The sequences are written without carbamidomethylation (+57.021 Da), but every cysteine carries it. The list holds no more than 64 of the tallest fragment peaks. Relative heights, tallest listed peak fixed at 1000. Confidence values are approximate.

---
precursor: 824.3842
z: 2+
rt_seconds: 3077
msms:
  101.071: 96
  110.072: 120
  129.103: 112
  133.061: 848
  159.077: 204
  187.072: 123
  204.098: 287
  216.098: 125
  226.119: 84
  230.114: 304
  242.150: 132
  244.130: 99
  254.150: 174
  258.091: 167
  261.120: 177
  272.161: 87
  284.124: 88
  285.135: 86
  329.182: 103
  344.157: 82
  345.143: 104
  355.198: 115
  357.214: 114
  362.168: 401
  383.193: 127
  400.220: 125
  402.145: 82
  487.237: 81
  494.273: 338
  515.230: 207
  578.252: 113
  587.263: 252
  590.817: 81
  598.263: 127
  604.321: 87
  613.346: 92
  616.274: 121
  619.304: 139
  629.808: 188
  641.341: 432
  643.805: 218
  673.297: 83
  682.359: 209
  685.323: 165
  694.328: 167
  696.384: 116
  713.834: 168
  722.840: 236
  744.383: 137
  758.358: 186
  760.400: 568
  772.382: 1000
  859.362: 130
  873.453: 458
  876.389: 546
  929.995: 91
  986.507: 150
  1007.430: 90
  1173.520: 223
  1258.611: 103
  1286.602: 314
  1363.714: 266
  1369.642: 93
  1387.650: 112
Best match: KDIHFMPCSGLTGAN
Confidence: 99%
Mods: only the fixed ones | Elemental formula: C70H110N20O22S2 | Theoretical neutral mass: 1646.7545 Da | Error: -0.4 ppm | Precursor neutral mass: 1646.754 Da
Peak labels: 110.07 = imm H, 133.06 = y1, 187.07 = y2-NH3, 204.10 = y2, 226.12 = b2-H2O, 230.11 = int TGA, 244.13 = b2, 258.09 = int PC, 261.12 = y3, 285.14 = int HF, 329.18 = int GLTG, 344.16 = y4-H2O, 345.14 = y4-NH3, 357.21 = b3, 362.17 = y4, 402.15 = int PCSG, 494.27 = b4, 515.23 = int PCSGL, 578.25 = b10-H2O++, 587.26 = b10++, 613.35 = a5, 616.27 = int PCSGLT, 619.30 = y7, 641.34 = b5, 643.81 = b11++, 685.32 = b12-H2O++, 694.33 = b12++, 713.83 = b13-H2O++, 722.84 = b13++, 744.38 = a6, 758.36 = b14++, 772.38 = b6, 859.36 = y9-NH3, 876.39 = y9, 1007.43 = y10, 1173.52 = b10, 1258.61 = a11, 1286.60 = b11, 1369.64 = b12-H2O, 1387.65 = b12
Another precursor seems to contribute: ASLQSQLPEGVPQHQLPPQYQK, charge 3, m/z 825.10; its peaks: 159.08 = b2, 272.16 = b3, 400.22 = b4, 760.40 = y6, 1363.71 = y11

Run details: The sample derives from Homo sapiens. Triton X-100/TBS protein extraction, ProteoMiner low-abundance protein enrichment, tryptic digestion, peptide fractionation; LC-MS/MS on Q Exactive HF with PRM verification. Recorded for this sample: material: bladder tissue; method: LC-MS/MS, Q Exactive HF. Fragmentation by HCD.